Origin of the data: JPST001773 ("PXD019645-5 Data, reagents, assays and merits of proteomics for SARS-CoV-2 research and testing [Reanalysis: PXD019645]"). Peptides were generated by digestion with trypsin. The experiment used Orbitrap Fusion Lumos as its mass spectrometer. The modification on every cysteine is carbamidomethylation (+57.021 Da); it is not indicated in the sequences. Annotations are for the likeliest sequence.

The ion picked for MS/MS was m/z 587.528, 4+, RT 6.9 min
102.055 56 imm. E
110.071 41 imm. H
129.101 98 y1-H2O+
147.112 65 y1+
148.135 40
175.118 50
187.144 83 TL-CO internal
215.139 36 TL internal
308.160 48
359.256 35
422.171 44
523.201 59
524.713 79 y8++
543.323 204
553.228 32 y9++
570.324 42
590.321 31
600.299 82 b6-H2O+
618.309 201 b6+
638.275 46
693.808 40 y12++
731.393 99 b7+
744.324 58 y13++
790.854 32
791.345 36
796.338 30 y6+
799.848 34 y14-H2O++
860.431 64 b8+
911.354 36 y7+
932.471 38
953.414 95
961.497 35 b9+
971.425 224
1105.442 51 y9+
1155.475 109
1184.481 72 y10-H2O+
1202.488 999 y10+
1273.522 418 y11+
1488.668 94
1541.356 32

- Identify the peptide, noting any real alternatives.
  KVSSDTLETIAPGHDCCETVK [99%]

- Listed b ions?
  b6, b7, b8 and b9.